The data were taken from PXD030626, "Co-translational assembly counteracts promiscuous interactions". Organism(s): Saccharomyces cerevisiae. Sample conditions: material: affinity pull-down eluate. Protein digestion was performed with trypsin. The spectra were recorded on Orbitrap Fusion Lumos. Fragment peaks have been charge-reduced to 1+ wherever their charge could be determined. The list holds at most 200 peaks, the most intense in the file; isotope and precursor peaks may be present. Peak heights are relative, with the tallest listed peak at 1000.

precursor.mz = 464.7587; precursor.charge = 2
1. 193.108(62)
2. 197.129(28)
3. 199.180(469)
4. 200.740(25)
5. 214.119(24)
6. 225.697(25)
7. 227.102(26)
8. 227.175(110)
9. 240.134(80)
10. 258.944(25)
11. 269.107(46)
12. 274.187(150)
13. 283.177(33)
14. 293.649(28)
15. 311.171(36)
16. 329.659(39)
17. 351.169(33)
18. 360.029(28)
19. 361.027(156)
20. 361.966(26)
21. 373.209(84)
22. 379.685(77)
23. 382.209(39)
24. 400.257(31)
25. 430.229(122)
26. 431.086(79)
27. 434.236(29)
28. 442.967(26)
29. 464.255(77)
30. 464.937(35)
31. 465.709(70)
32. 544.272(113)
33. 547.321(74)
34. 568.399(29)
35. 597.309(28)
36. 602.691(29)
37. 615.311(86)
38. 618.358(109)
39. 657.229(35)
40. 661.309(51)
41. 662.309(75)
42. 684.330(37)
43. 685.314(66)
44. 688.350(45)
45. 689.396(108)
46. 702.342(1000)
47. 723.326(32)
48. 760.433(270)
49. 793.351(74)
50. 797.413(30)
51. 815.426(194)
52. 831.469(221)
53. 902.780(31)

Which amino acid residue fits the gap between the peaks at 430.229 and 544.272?
The interval measures 114.043 and matches asparagine (N), residue mass 114.043.

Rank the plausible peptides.
LLSANGPEK
Confidence: 0.99

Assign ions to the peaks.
{"373.209": "y3", "430.229": "y4", "544.272": "y5", "615.311": "y6", "702.342": "y7", "815.426": "y8", "227.175": "b2", "684.330": "y7-H2O", "685.314": "y7-NH3", "797.413": "y8-H2O", "199.180": "a2", "227.102": "int PE"}

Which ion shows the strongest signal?
It is y7 at m/z 702.342: the last 7 residues (SANGPEK), charge 1+.

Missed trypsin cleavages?
None.